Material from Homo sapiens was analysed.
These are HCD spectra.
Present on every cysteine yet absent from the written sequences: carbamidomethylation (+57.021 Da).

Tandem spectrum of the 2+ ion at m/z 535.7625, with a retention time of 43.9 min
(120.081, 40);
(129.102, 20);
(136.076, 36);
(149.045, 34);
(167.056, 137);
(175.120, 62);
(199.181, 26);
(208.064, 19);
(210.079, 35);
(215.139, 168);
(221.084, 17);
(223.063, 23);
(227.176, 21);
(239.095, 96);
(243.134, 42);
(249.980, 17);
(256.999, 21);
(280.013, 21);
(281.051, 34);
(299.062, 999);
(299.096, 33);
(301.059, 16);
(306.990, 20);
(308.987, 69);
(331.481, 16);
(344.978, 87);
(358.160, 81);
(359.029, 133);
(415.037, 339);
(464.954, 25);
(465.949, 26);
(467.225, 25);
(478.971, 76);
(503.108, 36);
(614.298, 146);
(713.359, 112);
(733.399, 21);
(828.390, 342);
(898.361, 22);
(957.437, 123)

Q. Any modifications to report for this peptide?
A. None to report.

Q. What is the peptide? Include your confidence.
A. {"LEDVFYER": "99%"}

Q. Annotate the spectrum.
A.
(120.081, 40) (immonium F);
(129.102, 20) (?);
(136.076, 36) (immonium Y);
(149.045, 34) (?);
(167.056, 137) (?);
(175.120, 62) (y1);
(199.181, 26) (?);
(208.064, 19) (?);
(210.079, 35) (?);
(215.139, 168) (a2);
(221.084, 17) (?);
(223.063, 23) (?);
(227.176, 21) (?);
(239.095, 96) (?);
(243.134, 42) (b2);
(249.980, 17) (?);
(256.999, 21) (?);
(280.013, 21) (?);
(281.051, 34) (?);
(299.062, 999) (?);
(299.096, 33) (?);
(301.059, 16) (?);
(306.990, 20) (?);
(308.987, 69) (?);
(331.481, 16) (?);
(344.978, 87) (?);
(358.160, 81) (b3);
(359.029, 133) (?);
(415.037, 339) (?);
(464.954, 25) (?);
(465.949, 26) (?);
(467.225, 25) (y3);
(478.971, 76) (?);
(503.108, 36) (?);
(614.298, 146) (y4);
(713.359, 112) (y5);
(733.399, 21) (?);
(828.390, 342) (y6);
(898.361, 22) (?);
(957.437, 123) (y7)

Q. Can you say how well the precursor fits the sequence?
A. The m/z calculates to 535.7613, so the error is +2.3 ppm.

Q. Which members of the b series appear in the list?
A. b2 and b3.

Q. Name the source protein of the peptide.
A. V-type proton ATPase subunit d 2 (ATP6V0D2, Q8N8Y2), residues 289 to 296.